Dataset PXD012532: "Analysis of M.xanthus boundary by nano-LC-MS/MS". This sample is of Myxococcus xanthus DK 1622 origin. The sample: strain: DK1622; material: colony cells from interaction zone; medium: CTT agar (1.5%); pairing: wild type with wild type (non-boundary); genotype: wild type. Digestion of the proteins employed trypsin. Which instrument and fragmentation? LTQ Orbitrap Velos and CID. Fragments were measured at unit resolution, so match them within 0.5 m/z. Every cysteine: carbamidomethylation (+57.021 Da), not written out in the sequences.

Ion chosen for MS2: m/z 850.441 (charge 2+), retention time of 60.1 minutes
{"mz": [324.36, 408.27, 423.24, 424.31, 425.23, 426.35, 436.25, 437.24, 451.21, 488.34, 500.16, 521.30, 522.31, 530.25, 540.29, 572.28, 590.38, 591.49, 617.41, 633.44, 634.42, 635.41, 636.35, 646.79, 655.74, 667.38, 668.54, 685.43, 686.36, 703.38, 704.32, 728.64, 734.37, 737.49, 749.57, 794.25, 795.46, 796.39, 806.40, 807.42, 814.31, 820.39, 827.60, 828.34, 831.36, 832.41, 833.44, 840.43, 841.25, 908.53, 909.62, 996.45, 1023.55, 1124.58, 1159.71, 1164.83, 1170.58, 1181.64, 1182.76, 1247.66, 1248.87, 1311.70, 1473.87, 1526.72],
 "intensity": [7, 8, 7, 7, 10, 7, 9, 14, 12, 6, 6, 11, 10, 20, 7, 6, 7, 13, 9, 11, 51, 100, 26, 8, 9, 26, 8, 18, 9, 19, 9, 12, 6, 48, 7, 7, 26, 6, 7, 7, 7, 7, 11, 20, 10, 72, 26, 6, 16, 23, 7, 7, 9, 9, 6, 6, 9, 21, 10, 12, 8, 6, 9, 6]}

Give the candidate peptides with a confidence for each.
LIYEGTDLQHNLQR - 0.99

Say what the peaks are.
y4 at 530.25, y10^2 at 591.49, y11-H2O^2 at 646.79, y5 at 667.38, y5 M+1 at 668.54, y12^2 at 737.49, y6 at 795.46, y6 M+1 at 796.39, y7 at 908.53, y7 M+1 at 909.62, y8 at 1023.55, y9 at 1124.58, b10 at 1170.58, y10 at 1181.64, y10 M+1 at 1182.76, y12 at 1473.87

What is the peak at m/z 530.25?
m/z 530.25 = y4; the last 4 residues (NLQR), charge 1+.